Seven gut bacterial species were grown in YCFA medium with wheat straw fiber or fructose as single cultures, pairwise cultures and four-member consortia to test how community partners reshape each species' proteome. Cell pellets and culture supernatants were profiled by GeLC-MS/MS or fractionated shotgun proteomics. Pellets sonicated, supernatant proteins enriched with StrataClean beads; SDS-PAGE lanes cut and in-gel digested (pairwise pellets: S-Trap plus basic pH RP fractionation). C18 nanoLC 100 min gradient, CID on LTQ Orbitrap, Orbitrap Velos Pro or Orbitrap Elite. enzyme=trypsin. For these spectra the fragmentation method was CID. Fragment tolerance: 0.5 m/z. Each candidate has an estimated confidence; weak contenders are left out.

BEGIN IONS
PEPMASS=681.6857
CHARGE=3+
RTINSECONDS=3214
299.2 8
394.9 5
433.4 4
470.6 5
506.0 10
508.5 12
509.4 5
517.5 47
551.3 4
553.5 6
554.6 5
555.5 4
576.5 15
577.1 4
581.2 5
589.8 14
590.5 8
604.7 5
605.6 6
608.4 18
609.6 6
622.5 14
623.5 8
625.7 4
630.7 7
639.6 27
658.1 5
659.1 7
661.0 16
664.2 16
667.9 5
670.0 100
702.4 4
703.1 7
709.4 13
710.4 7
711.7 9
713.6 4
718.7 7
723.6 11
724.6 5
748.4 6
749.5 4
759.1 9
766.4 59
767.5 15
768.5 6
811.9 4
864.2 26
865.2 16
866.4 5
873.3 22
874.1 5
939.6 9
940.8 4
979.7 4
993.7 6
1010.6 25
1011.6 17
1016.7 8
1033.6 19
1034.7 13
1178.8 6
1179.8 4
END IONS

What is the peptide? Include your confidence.
QAVPLLTTDAPAVGTGM[Oxidation]EQK
Assignment confidence: secure
Other contenders: n/a

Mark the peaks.
299.2: b3
433.4: y8++
506.0: b10++
508.5: y10-H2O++
517.5: y10++
551.3: y4
589.8: b12++
608.4: y5
609.6: y5 isotope
622.5: b6
639.6: b13++
661.0: y13++
709.4: y6
710.4: y6 isotope
711.7: y14++
723.6: b7
724.6: b7 isotope
748.4: y7-H2O
759.1: y15-H2O++
766.4: y7
767.5: y7 isotope
864.2: y17-H2O++
873.3: y17++
939.6: b9
940.8: b9 isotope
1010.6: b10
1011.6: b10 isotope
1033.6: y10
1034.7: y10 isotope
1178.8: b12
1179.8: b12 isotope

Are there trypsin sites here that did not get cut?
None were missed.

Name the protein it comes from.
DNA-directed RNA polymerase subunit beta (rpoB, A0A1M5ZRY5, Butyrivibrio fibrisolvens), residues 676 to 695.

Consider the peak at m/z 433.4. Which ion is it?
The peak at m/z 433.4 is the ion y8++, which here means the last 8 residues (VGTGMEQK), charge 2+.